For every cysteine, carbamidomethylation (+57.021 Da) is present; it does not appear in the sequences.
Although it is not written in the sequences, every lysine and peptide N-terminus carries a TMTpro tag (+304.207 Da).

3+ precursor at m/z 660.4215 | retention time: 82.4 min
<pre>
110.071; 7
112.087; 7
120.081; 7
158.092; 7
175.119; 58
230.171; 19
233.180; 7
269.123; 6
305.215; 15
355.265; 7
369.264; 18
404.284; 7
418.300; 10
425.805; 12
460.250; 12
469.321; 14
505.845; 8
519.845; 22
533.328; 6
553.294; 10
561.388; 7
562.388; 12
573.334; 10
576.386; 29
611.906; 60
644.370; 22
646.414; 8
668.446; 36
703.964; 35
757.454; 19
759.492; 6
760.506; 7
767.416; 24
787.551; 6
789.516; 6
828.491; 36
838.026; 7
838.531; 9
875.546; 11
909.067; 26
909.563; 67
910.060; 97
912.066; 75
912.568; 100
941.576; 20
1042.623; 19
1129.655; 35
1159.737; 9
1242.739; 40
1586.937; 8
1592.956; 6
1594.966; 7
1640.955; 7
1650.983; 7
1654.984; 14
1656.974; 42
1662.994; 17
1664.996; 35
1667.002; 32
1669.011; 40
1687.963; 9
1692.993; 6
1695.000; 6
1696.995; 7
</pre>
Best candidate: KLSTIALALGVER
Confidence in the match: confident
Next best: none close
Modified residues: only the fixed ones
Formula: C77[13C]14H161N19[15N]4O24
Calculated mass: 1978.2436 Da
Explained intensity: 40%
Cleavages seen: 10 of 12
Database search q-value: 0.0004
Residues whose order the peaks leave open: G10-E12
Assignments:
- imm R-NH3, 112.087
- y1-NH3, 158.092
- y1, 175.119
- whole tag, 305.215
- b1++, 369.264
- b2++, 425.805
- y4, 460.250
- b3++, 469.321
- b4++, 519.845
- y5, 573.334
- b5++, 576.386
- b6++, 611.906
- y6, 644.370
- b7++, 668.446
- b8++, 703.964
- y7, 757.454
- b9++, 760.506
- y8, 828.491
- y9, 941.576
- y10, 1042.623
- y11, 1129.655
- y12, 1242.739

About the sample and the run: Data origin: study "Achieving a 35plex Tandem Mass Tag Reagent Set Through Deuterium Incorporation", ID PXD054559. The biological material was derived from Homo sapiens. Sample details: material: cells. Proteolysis: trypsin. Fragmentation was carried out by HCD.